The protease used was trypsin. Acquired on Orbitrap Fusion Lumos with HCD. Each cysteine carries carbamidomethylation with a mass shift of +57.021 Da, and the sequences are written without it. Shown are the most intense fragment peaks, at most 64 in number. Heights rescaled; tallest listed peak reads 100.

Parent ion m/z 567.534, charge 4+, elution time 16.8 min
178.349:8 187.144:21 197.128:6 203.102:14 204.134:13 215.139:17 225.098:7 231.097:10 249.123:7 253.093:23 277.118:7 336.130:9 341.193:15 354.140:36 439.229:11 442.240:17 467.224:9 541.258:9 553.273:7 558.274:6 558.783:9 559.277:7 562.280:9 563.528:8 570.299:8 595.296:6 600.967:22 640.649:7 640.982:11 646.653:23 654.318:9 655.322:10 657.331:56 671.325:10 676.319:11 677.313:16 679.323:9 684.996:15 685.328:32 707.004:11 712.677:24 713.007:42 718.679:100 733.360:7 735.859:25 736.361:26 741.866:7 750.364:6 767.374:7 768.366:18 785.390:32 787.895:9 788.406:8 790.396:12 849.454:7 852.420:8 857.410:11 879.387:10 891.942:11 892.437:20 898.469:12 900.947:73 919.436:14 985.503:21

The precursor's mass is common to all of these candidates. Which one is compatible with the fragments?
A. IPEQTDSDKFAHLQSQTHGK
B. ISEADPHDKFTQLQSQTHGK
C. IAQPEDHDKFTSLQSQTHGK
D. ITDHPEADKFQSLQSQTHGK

ITDHPEADKFQSLQSQTHGK, choice D. Totals of matched b and y ions: 10 for A, 11 for B, 12 for C and 20 for D.

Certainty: 99%
Peak identities: y19+++ at 718.679 | y16++ at 900.947 | y6 at 657.331 | TDH internal at 354.140 | b12++ at 685.328 | y7 at 785.390 | DH internal at 253.093 | y17+++ at 646.653 | y16+++ at 600.967 | y9 at 985.503 | a2 at 187.144 | y16-NH3++ at 892.437 | y7-NH3 at 768.366 | b2 at 215.139 | y4 at 442.240 | y18+++ at 684.996 | y3 at 341.193 | y2 at 204.134 | y8 at 898.469 | b12-H2O++ at 676.319 | y16-H2O++ at 891.942 | a4 at 439.229 | b8 at 879.387 | b4 at 467.224 | y14++ at 787.895 | TDH-H2O internal at 336.130 | PEADK internal at 541.258 | y5 at 570.299 | y15++ at 852.420 | DH-CO internal at 225.098 | b13++ at 741.866 | y5-NH3 at 553.273 | y7-H2O at 767.374 | b2-H2O at 197.128